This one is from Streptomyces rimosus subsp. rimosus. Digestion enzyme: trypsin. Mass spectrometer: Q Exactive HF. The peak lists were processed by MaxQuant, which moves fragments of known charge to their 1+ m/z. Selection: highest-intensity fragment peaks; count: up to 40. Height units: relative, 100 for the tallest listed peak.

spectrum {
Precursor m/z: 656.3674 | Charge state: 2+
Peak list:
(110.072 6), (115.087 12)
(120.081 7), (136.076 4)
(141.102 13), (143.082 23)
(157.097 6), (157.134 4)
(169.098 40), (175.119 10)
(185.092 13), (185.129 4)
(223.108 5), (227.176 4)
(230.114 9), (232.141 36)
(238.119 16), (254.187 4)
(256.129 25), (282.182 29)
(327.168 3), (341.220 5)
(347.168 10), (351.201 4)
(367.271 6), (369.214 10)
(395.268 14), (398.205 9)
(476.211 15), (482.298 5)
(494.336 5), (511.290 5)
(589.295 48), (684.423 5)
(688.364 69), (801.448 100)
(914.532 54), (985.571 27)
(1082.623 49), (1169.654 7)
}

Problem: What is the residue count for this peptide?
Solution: 13 amino acid residues.

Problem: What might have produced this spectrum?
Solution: AASPAILVLEDGR
Conf.: 0.99

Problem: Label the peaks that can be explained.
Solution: y1 (175.119); y2 (232.141); y3 (347.168); y4 (476.211); y5 (589.295); y6 (688.364); y7 (801.448); y8 (914.532); y9 (985.571); y10 (1082.623); y11 (1169.654); b2 (143.082); b3 (230.114); b4 (327.168); b5 (398.205); b6 (511.290); a2 (115.087); internal PA-CO (141.102); internal SP-CO (157.097); internal AI-CO (157.134); internal PA (169.098); internal SP (185.092); internal AI (185.129); internal IL (227.176); internal ASP-H2O (238.119); internal ASP (256.129); internal PAI (282.182); internal SPAI (369.214); internal PAIL (395.268); internal PAILV (494.336)

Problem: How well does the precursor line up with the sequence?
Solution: Error in ppm: +0.6 (calculated m/z 656.3670).

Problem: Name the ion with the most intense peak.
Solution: The peak at m/z 801.448 is y7: the last 7 residues (LVLEDGR), charge 1+.

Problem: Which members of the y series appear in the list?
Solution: y1, y2, y3, y4, y5, y6, y7, y8, y9, y10 and y11.